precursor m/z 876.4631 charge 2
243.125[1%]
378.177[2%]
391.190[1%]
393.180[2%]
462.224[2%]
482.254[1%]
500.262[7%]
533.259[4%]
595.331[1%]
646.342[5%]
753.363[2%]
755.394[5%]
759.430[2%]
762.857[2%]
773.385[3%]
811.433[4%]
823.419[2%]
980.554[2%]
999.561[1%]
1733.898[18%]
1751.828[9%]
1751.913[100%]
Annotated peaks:
753.363,y6
755.394,y12 2+
500.262,b4
773.385,b6
999.561,b8
482.254,b4-H2O
595.331,b5-H2O
1751.913,precursor
Leading candidate: ELKEIC(cam)LLDQTYVK
Reliability: high
Modified residues: carbamidomethylation on C6
Theoretical neutral mass: 1750.9175 Da
Mass error: -3.4 ppm
Explained intensity: 69%
Observed mass: 1750.912 Da
Order not shown by the fragments: E1-L2, K3-E4, I5-C6, D9-K14

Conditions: The digestion used trypsin.